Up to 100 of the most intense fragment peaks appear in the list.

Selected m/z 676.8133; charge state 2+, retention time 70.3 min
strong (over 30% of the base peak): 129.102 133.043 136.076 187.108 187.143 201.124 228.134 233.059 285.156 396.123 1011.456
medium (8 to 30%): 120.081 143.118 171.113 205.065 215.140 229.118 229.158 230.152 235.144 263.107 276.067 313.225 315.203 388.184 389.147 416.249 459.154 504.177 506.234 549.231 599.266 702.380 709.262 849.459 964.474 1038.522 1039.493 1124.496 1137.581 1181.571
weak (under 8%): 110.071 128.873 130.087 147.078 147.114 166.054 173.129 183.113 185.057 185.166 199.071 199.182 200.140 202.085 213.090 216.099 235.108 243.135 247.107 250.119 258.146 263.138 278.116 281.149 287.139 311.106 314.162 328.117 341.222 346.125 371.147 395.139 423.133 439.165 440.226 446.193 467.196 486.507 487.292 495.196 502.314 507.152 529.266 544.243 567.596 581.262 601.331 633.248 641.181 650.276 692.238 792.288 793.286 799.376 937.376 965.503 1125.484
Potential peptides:
- DIC[Carbamidomethyl]DFTNATKPA, probability 99%
Bond coverage: 9 of 11
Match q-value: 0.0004
Precursor neutral mass: 1351.612 Da
Cleavage: one end was not made by the enzyme
Stretches of unproven order: D1-I2, P11-A12
Ion assignments:
201.124 → a2
187.108 → y2
133.043 → imm. C(cam)
1124.496 → y10
229.118 → b2
120.081 → imm. F
702.380 → y7
315.203 → y3
964.474 → y9
849.459 → y8
389.147 → b3
504.177 → b4
416.249 → y4
388.184 → internal TNAT
423.133 → internal C[Carbamidomethyl]DF
937.376 → b8
487.292 → y5
601.331 → y6

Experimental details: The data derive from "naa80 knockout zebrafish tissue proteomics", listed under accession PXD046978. Sampled organism(s): Danio rerio. The sample: material: gut; genotype: wild type. Digestion: trypsin. Spectra were recorded on Orbitrap Exploris 480 using HCD fragmentation.